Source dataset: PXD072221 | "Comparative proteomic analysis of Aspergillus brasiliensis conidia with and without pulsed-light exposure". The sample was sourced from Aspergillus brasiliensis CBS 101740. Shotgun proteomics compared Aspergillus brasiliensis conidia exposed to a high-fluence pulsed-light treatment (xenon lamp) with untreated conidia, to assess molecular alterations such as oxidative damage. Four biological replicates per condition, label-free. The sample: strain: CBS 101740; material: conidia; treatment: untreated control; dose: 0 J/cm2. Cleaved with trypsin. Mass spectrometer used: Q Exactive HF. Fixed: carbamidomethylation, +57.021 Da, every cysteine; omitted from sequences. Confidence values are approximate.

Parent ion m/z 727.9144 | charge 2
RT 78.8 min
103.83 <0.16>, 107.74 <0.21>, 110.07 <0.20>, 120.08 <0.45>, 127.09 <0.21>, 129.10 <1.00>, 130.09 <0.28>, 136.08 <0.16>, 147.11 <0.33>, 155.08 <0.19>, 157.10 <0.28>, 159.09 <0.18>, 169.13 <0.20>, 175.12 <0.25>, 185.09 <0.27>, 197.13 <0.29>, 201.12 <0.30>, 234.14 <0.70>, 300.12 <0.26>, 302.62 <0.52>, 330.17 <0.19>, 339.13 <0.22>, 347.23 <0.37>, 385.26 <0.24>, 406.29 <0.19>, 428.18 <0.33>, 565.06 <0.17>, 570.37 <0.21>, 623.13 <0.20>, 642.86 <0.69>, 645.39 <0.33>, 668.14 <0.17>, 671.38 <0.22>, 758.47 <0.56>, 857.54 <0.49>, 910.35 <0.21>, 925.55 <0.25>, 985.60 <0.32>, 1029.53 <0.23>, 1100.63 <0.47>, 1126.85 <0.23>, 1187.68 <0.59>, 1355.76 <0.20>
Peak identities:
* 147.11 = y1 +K
* 234.14 = y2 +S
* 347.23 = y3 +L
* 645.39 = y6 +NAL
* 758.47 = y7 +L
* 857.54 = y8 +V
* 985.60 = y9 +Q
* 1100.63 = y10 +D
* 1187.68 = y11 +S
* 642.86 = y12++ +P
* 671.38 = y13++ +G
* 129.10 = y1-H2O
* 130.09 = y1-NH3
* 300.12 = internal-PSD
* 428.18 = internal-PSDQ
Match: LGPSDQVLNALLSK [almost certain]
Modified residues: none
Molecular formula: C64H111N17O21
Calculated mass: 1453.8140 Da
Precursor error: +0.1 ppm
Intensity explained: 51%
Cleavages seen: 11 of 13
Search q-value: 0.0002
From protein: Uncharacterized protein (ASPBRDRAFT_51720, A0A1L9UWX1)
Position in protein: 550-563
Measured neutral mass: 1453.814 Da
Order not fixed by the main ion series: N9-L11